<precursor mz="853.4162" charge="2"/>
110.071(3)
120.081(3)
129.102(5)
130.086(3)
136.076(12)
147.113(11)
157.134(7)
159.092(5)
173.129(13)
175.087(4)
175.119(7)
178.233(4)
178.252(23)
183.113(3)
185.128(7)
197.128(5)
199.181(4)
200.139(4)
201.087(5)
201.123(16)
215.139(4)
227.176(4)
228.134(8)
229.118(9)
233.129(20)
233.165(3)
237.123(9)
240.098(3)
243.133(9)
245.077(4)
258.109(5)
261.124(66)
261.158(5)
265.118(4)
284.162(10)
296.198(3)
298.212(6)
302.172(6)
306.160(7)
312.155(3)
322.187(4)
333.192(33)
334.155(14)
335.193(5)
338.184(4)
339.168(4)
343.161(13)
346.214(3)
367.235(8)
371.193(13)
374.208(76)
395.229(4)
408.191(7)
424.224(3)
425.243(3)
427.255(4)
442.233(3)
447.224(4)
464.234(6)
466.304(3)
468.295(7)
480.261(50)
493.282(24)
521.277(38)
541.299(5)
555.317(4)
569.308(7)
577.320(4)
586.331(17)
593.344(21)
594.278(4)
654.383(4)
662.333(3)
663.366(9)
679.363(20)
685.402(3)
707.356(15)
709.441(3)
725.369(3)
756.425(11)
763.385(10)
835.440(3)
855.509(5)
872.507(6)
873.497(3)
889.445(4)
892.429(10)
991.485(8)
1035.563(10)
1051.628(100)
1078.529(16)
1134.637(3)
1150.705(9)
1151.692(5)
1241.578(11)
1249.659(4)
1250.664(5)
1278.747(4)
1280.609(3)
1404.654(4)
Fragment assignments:
m/z 147.113: y1 +K
m/z 335.193: y3 +ST
m/z 464.234: y4 +E
m/z 577.320: y5 +I
m/z 763.385: y7 +GE
m/z 892.429: y8 +E
m/z 1078.529: y10 +SV
m/z 1404.654: y12 +YY
m/z 201.123: b2 +SL
m/z 302.172: b3 +T
m/z 129.102: y1-H2O
m/z 130.086: y1-NH3
m/z 183.113: b2-H2O
m/z 284.162: b3-H2O
m/z 447.224: b4-H2O
m/z 173.129: a2
m/z 136.076: immonium Y
Peptide call: SLTYYSVEGEIESTK (0.90)
PTMs: none | Formula: C75H116N16O29 | Theoretical neutral mass: 1704.8094 Da | Error: +4.9 ppm | Bonds covered: 9 of 14 | Termini: one end was not made by the enzyme | Residues the ladder does not order: S1-L2, S6-V7, G9-E10, S13-T14

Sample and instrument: The sample was taken from Moorella thermoacetica ATCC 39073. The sample: strain: ATCC 39073. The digesting enzyme was trypsin. How were the spectra acquired? On Orbitrap Fusion Lumos, using HCD.